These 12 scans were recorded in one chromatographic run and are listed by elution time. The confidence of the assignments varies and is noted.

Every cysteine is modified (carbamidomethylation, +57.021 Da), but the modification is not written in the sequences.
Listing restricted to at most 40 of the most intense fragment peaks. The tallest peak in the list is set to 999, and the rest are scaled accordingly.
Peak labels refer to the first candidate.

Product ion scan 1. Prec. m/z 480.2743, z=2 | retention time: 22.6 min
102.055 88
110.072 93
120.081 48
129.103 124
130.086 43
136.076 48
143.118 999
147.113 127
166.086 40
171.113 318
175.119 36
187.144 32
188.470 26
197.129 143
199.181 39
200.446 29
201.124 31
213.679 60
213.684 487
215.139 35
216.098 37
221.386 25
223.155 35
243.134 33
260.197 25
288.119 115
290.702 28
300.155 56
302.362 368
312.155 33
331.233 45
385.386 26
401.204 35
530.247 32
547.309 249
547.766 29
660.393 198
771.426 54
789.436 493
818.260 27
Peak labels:
147.113 → y1 +K
260.197 → y2 +I
331.233 → y3 +A
547.309 → y5 +SE
660.393 → y6 +I
789.436 → y7 +E
171.113 → b2 +AV
300.155 → b3 +E
129.103 → y1-H2O
130.086 → y1-NH3
771.426 → y7-H2O
143.118 → a2
201.124 → int. IS
215.139 → int. EI-CO
243.134 → int. EI
288.119 → int. SEA
401.204 → int. ISEA
102.055 → Imm-E
Possible sequences:
#1 AVEISEAIK (prob. 99%)

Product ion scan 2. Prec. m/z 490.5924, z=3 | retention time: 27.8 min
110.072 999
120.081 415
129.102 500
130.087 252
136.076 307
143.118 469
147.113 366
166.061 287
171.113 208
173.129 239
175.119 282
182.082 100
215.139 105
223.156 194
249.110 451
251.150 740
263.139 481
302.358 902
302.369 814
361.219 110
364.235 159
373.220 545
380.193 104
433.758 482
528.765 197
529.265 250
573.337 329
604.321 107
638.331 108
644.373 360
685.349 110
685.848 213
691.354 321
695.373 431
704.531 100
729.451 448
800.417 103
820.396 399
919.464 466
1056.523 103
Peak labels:
175.119 → y1 +R
361.219 → y3 +VS
604.321 → y5 +GW
691.354 → y6 +S
820.396 → y7 +E
919.464 → y8 +V
1056.523 → y9 +H
528.765 → y9++
685.349 → y12++ +AEL
171.113 → b2 +VA
143.118 → a2
380.193 → int. ELH
110.072 → Imm-H
529.265 → y9++ isotope
685.848 → y12++ isotope
Possible sequences:
#1 VAELHVESGWVSR isolated at M+1 (prob. 99%)

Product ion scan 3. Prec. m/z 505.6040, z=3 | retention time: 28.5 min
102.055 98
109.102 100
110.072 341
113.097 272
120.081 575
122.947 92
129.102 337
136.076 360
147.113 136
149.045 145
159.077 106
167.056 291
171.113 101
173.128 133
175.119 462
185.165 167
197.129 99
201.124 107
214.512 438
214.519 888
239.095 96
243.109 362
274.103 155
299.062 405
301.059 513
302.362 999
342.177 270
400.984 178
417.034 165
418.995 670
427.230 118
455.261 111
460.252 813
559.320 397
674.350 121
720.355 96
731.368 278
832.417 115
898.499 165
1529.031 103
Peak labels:
175.119 → y1 +R
460.252 → y4 +GID
559.320 → y5 +V
674.350 → y6 +D
731.368 → y7 +G
832.417 → y8 +T
243.109 → b2 +NQ
342.177 → b3 +V
455.261 → b4 +I
274.103 → int. TGD
Possible sequences:
#1 NQVIGVATGDVGIDR isolated at M+1 (prob. 99%)

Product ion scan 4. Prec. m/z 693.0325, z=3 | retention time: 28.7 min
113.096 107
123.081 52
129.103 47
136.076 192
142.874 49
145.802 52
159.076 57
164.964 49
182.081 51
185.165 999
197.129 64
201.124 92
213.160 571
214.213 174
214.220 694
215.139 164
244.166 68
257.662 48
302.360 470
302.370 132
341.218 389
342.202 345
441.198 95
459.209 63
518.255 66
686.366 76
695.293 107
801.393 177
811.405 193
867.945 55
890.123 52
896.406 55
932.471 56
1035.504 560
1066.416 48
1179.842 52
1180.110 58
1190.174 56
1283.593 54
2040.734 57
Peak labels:
244.166 → y2 +PK
341.218 → y3 +P
686.366 → y6 +GCK
801.393 → y7 +N(+0.98)
1035.504 → y9 +PH
518.255 → y9++
811.405 → y15++
867.945 → y16++ +I
932.471 → y17++ +E
213.160 → b2 +IV
342.202 → b3 +E
129.103 → y1-H2O
185.165 → a2
159.076 → int. TG
197.129 → int. IT-H2O
201.124 → int. VT
215.139 → int. IT
459.209 → int. EITD
695.293 → int. PHN(+0.98)GCK
Possible sequences:
#1 IVEITDVTGIPHN(+0.98)GCKPPK isolated at M+1 (prob. 65%)
#2 none of these (prob. 35%)

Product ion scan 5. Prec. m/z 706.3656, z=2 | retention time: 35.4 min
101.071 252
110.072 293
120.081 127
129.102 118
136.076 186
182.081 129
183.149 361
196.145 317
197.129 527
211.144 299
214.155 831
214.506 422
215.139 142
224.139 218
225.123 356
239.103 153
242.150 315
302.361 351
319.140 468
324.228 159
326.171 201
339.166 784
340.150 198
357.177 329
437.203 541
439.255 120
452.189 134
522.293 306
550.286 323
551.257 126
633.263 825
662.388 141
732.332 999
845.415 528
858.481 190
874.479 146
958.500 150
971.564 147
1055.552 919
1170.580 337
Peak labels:
182.081 → y1 +Y
319.140 → y2 +H
633.263 → y5 +GQE
732.332 → y6 +V
845.415 → y7 +I
958.500 → y8 +L
1055.552 → y9 +P
1170.580 → y10 +D
242.150 → b2 +QL
357.177 → b3 +D
224.139 → b2-H2O
225.123 → b2-NH3
339.166 → b3-H2O
340.150 → b3-NH3
437.203 → b4-NH3
550.286 → b5-NH3
662.388 → b6-H2O
101.071 → a1
214.155 → a2
183.149 → int. PL-CO
211.144 → int. PL
324.228 → int. PLI
326.171 → int. LDP
439.255 → int. LDPL
452.189 → int. GQEH
110.072 → Imm-H
136.076 → Imm-Y
Possible sequences:
#1 QLDPLIVGQEHY (prob. 99%)

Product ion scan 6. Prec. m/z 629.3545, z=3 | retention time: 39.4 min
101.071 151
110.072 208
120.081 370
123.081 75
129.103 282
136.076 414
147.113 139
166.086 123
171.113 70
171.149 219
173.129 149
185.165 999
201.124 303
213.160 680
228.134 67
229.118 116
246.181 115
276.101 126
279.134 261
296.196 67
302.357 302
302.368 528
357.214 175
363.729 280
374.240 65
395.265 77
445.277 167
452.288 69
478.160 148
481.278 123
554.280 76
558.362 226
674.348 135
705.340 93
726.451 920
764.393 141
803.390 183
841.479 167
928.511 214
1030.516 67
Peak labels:
147.113 → y1 +K
246.181 → y2 +V
374.240 → y3 +Q
445.277 → y4 +A
558.362 → y5 +L
726.451 → y7 +PA
363.729 → y7++
841.479 → y8 +D
928.511 → y9 +S
213.160 → b2 +LV
129.103 → y1-H2O
357.214 → y3-NH3
395.265 → b4-H2O
185.165 → a2
171.113 → int. LG
173.129 → int. IS-CO
201.124 → int. IS
228.134 → int. QV
276.101 → int. M(+15.99)Q
478.160 → int. M(+15.99)QSD
481.278 → int. PALAQ
101.071 → Imm-Q
Possible sequences:
#1 LVISLGVM(+15.99)QSDPALAQVK isolated at M+1 (prob. 99%)

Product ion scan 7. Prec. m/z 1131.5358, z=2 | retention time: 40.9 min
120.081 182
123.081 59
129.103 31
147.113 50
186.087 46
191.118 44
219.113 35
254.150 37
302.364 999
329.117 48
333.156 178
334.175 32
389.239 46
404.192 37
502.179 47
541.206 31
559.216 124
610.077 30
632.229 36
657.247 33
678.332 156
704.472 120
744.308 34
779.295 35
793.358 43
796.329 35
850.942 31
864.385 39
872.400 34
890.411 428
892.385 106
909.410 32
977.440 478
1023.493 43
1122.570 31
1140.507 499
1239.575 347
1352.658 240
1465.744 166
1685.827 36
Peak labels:
147.113 → y1 +K
389.239 → y3 +LE
678.332 → y6 +SSD
793.358 → y7 +D
890.411 → y8 +P
977.440 → y9 +S
1140.507 → y10 +Y
1239.575 → y11 +V
1352.658 → y12 +L
1465.744 → y13 +L
1685.827 → y15 +GY
219.113 → b2 +FA
333.156 → b3 +N
404.192 → b4 +A
796.329 → b8
909.410 → b9 +L
129.103 → y1-H2O
872.400 → y8-H2O
559.216 → b6-NH3
779.295 → b8-NH3
892.385 → b9-NH3
191.118 → a2
186.087 → int. AN
334.175 → int. GYL
502.179 → int. PDSSD
120.081 → Imm-F
Possible sequences:
#1 FANAGDGYLLVYSPDSSDLEK isolated at M+1 (prob. 99%)

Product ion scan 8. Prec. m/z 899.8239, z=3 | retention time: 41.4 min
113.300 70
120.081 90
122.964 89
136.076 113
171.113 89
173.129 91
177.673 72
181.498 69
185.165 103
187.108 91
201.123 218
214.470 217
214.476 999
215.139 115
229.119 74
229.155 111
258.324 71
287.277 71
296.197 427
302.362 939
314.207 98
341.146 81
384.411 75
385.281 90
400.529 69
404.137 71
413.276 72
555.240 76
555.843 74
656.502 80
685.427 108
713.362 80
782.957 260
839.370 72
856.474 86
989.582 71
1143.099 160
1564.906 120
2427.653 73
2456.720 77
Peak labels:
685.427 → y7
1564.906 → y15
782.957 → y15++
856.474 → y16++ +M(+15.99)
201.123 → b2 +LS
314.207 → b3 +L
413.276 → b4 +V
296.197 → b3-H2O
173.129 → a2
385.281 → a4
341.146 → int. PQD
Possible sequences:
#1 LSLVESENLM(+15.99)PQDLINAKPVSAAIK isolated at M+1 (prob. 55%)
#2 LSLVESEN(+0.98)LM(+15.99)PQDLINAKPVSAAIK (prob. 30%)

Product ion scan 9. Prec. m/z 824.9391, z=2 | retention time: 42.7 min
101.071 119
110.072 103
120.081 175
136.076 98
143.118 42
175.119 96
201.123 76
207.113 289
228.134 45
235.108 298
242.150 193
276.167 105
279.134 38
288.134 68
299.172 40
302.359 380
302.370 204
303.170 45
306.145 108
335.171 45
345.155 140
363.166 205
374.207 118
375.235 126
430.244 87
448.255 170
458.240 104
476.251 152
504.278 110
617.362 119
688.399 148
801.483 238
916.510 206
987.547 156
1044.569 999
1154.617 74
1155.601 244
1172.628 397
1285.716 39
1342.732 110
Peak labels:
175.119 → y1 +R
276.167 → y2 +T
375.235 → y3 +V
504.278 → y4 +E
617.362 → y5 +L
688.399 → y6 +A
801.483 → y7 +L
916.510 → y8 +D
987.547 → y9 +A
1044.569 → y10 +G
1172.628 → y11 +Q
1285.716 → y12 +L
1342.732 → y13 +G
235.108 → b2 +SF
306.145 → b3 +A
363.166 → b4 +G
476.251 → b5 +L
1154.617 → y11-H2O
1155.601 → y11-NH3
288.134 → b3-H2O
345.155 → b4-H2O
458.240 → b5-H2O
207.113 → a2
335.171 → a4
448.255 → a5
201.123 → int. VT
242.150 → int. LQ
299.172 → int. GLQ
101.071 → Imm-Q
120.081 → Imm-F
Possible sequences:
#1 SFAGLQGADLALEVTR isolated at M+1 (prob. 99%)

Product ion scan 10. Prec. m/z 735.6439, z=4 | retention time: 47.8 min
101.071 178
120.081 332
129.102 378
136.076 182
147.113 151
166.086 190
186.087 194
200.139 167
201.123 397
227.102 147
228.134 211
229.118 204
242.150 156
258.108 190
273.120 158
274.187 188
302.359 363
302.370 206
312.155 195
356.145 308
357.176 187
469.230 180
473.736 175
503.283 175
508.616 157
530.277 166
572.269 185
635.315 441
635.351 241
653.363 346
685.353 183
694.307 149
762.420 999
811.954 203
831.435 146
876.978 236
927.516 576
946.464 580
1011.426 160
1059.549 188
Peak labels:
147.113 → y1 +K
503.283 → y4 +ELN
927.516 → y8
762.420 → y13++
508.616 → y13+++
811.954 → y14++ +V
635.315 → b6
831.435 → b8 +PV
946.464 → b9 +D
473.736 → b9++
1059.549 → b10 +L
530.277 → b10++
129.102 → y1-H2O
228.134 → a3
201.123 → int. DL-CO
227.102 → int. EP
229.118 → int. DL
242.150 → int. LQ
258.108 → int. QE
312.155 → int. PVD
356.145 → int. PEE
357.176 → int. DLQ
469.230 → int. PEEI
101.071 → Imm-Q
Possible sequences:
#1 APSHLEPVDLQEVPEEIKPVIDELNK isolated at M+1 (prob. 90%)

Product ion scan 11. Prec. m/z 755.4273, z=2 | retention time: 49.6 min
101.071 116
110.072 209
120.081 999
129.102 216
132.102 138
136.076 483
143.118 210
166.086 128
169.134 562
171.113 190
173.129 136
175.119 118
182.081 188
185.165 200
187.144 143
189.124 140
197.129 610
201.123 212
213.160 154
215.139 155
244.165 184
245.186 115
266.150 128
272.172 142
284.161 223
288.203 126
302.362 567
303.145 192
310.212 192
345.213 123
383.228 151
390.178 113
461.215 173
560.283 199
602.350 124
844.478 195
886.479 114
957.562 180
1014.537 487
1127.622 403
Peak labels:
244.165 → y2 +PK
345.213 → y3 +T
602.350 → y6 +GTV
844.478 → y8 +EL
957.562 → y9 +I
171.113 → b2 +LG
129.102 → y1-H2O
143.118 → a2
120.081 → Imm-F
Possible sequences:
#1 LGFSFIELGTVTPK isolated at M+1 (prob. 85%)
#2 none of these (prob. 15%)

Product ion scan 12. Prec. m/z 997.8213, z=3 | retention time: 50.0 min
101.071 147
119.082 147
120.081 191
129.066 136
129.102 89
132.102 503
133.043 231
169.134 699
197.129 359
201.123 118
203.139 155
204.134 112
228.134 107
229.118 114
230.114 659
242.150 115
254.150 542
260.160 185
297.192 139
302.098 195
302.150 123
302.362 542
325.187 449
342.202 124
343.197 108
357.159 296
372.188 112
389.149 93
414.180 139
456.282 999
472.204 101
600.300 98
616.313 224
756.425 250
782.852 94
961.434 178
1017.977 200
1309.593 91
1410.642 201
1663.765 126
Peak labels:
132.102 → y1 +L
203.139 → y2 +A
260.160 → y3 +G
456.282 → y5 +PV
616.313 → y6 +C
230.114 → b2 +TQ
343.197 → b3 +I
782.852 → b14++
1663.765 → b15 +V
961.434 → b18++ +SGN
1017.977 → b19++ +I
242.150 → y3-H2O
325.187 → b3-H2O
129.066 → int. GA
169.134 → int. PV-CO
197.129 → int. PV
201.123 → int. VE-CO
228.134 → int. NI
229.118 → int. VE
254.150 → int. PVG
342.202 → int. IID
357.159 → int. CPV
372.188 → int. SGNI
389.149 → int. DLC
414.180 → int. CPVG
101.071 → Imm-Q
133.043 → Imm-C(cam)
Possible sequences:
#1 TQIGTYVEHSMTSEVSGNIIDLCPVGAL (prob. 90%)

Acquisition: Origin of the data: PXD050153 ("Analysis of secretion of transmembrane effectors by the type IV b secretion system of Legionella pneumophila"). The sample is from Legionella pneumophila. The protein sample was treated with trypsin for digestion. Note that the data were acquired on Q Exactive with HCD fragmentation.